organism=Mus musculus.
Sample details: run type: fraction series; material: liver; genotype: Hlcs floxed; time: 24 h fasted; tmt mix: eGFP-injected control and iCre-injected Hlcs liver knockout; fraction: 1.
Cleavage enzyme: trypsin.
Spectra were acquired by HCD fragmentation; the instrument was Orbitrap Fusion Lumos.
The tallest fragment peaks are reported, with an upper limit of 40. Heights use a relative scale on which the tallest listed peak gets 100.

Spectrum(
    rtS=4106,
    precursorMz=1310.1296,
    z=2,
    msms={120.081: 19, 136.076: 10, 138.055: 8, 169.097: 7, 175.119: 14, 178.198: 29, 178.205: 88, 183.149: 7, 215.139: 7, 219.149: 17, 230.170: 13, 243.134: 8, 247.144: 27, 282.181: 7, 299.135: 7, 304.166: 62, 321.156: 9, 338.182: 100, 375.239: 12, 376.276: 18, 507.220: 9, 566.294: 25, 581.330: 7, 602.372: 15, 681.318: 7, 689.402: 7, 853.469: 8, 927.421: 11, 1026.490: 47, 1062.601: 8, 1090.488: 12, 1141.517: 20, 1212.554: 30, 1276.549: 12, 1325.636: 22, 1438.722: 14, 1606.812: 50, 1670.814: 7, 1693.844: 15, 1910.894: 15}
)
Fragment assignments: 120.081 -> Imm-F, 136.076 -> Imm-Y, 175.119 -> y1, 219.149 -> a2, 247.144 -> b2, 282.181 -> internal-PAL, 304.166 -> b3, 321.156 -> y2-NH3, 338.182 -> y2, 566.294 -> y4, 581.330 -> internal-PALLAD, 681.318 -> y5, 927.421 -> y7-CH4SO, 1026.490 -> y8-CH4SO, 1090.488 -> y8, 1141.517 -> y9-CH4SO, 1212.554 -> y10-CH4SO, 1276.549 -> y10, 1325.636 -> y11-CH4SO, 1438.722 -> y12-CH4SO, 1606.812 -> y14-CH4SO, 1670.814 -> y14, 1693.844 -> y15-CH4SO, 1910.894 -> y17-CH4SO
Leading candidate: VFGVLEGC[Carbamidomethyl]SPALLADVYM[Oxidation]DLDYR, high
Mods: carbamidomethylation on C8 and oxidation on M18
Precursor mass error: +1.9 ppm
Protein: Phosphatidylcholine transfer protein (Pctp, Q5SV41)
Taxon: Mus musculus
Precursor neutral mass: 2618.245 Da